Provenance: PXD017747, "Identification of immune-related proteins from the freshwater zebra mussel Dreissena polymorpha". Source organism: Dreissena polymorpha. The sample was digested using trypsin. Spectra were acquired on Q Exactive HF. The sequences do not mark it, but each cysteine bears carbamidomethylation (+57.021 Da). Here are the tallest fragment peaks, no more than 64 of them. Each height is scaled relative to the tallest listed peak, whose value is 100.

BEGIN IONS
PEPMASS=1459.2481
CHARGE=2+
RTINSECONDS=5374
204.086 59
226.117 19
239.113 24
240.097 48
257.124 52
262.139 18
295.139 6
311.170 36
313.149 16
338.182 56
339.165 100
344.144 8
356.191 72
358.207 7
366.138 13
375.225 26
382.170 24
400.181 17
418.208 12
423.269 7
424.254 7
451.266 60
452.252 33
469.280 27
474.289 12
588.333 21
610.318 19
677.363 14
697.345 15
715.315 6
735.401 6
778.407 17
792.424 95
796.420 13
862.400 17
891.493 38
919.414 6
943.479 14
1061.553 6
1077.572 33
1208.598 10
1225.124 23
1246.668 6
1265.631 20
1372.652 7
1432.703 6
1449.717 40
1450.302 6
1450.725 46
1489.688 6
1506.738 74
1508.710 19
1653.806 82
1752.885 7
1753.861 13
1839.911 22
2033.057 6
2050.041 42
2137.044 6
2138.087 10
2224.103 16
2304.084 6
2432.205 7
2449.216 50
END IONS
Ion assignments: 262.14 = y2 | 375.23 = y3 | 474.29 = y4 | 588.33 = y5 | 735.40 = y6 | 792.42 = y7 | 891.49 = y8 | 1077.57 = y9 | 1265.63 = y11 | 1449.72 = y13 | 1506.74 = y14 | 1653.81 = y15 | 1752.89 = y16 | 1839.91 = y17 | 2050.04 = y19 | 2224.10 = y21 | 2449.22 = y24 | 1225.12 = y24^2 | 257.12 = b2 | 356.19 = b3 | 469.28 = b4 | 1432.70 = y13-NH3 | 2432.21 = y24-NH3 | 239.11 = b2-H2O | 240.10 = b2-NH3 | 338.18 = b3-H2O | 339.17 = b3-NH3 | 451.27 = b4-H2O | 452.25 = b4-NH3 | 677.36 = b7-NH3 | 1061.55 = b11-NH3 | 1246.67 = b13-H2O | 1450.73 = parent-NH3^2 | 226.12 = internal PGA | 313.15 = internal PGAS | 400.18 = internal PGASS | 418.21 = internal VGFN
ID: QQVLPGASSPLSVFGPSGMWVGFNVIDK, probability 99%
Modified residues: none; Calculated mass: 2916.4844 Da; Precursor mass error: -0.9 ppm; Intensity explained: 77%; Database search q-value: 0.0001; Species: Dreissena polymorpha; Neutral mass: 2916.482 Da; Residues the ladder does not order: P5-A7, P10-L11, P16-S17, G18-M19, D27-K28